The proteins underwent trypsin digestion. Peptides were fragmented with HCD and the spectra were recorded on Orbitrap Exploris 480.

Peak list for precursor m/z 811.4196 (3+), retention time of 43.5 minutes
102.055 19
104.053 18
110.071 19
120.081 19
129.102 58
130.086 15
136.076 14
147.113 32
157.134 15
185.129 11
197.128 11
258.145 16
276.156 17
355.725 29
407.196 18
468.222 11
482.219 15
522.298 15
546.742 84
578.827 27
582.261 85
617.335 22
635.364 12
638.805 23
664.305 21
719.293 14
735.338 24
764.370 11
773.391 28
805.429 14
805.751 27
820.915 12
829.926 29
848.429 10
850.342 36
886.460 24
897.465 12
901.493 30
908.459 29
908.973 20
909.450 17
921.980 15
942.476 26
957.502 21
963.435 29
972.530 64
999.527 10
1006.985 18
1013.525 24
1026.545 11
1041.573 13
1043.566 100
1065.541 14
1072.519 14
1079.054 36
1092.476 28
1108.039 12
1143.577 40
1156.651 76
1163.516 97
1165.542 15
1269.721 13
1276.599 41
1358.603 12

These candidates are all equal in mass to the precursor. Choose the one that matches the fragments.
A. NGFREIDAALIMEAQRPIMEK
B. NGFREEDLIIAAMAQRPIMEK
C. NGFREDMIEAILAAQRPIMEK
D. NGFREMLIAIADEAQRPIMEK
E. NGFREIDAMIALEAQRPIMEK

Answer: C, NGFREDMIEAILAAQRPIMEK.

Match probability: 0.99
Annotation:
102.055,imm. E
104.053,imm. M
120.081,imm. F
129.102,y1-H2O
130.086,y1-NH3
147.113,y1
157.134,internal AI-CO
185.129,internal AI
258.145,y2-H2O
276.156,y2
407.196,y3
482.219,b8++
546.742,b9++
578.827,y10++
582.261,b10++
617.335,y5
635.364,y11++
638.805,b11++
805.751,precursor-NH3+++
850.342,b7
901.493,y7
908.459,b16++
963.435,b8
972.530,y8
1013.525,b18++
1026.545,y9-NH3
1043.566,y9
1079.054,b19++
1092.476,b9
1143.577,b20++
1156.651,y10
1163.516,b10
1269.721,y11
1276.599,b11